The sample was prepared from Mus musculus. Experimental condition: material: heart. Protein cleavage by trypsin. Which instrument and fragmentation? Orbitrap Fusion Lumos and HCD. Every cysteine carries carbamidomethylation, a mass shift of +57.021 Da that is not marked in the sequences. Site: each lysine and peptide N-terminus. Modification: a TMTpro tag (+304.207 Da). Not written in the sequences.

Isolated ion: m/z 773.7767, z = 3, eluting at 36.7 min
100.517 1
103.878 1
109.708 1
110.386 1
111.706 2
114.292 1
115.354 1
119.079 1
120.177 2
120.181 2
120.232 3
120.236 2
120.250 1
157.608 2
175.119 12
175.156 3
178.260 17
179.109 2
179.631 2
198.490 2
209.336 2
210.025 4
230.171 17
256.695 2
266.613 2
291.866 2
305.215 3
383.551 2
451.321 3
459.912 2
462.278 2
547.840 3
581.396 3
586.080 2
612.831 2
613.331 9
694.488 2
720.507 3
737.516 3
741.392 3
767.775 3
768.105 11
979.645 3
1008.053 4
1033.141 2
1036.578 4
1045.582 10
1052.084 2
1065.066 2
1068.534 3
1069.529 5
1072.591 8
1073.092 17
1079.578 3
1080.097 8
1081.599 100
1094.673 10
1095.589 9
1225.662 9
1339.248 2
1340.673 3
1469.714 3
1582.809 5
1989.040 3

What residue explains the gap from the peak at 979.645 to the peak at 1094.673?
A gap of 115.028 fits aspartate (D), residue mass 115.027.

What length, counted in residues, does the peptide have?
Residue count: 11.

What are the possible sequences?
KLEDECSELKR (prob. 99%)

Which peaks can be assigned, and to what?
175.119 is y1 | 768.105 is precursor-17(3+) | 1094.673 is b4 | 613.331 is y7(2+) | 1225.662 is y7 | 1582.809 is y10 | 1340.673 is y8 | 720.507 is y3 | 547.840 is b4(2+) | 979.645 is b3 | 767.775 is precursor-18(3+) | 1079.578 is y6-17 | 737.516 is b1 | 1469.714 is y9 | 305.215 is intact tag

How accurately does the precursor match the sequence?
Calc. m/z 773.7768, error -0.1 ppm.

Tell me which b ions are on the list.
b1, b3 and b4.

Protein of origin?
Myosin-7 (Myh7, Q91Z83), residues 942 to 952.

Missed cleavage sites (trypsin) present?
The count is 2, after K1 and K10.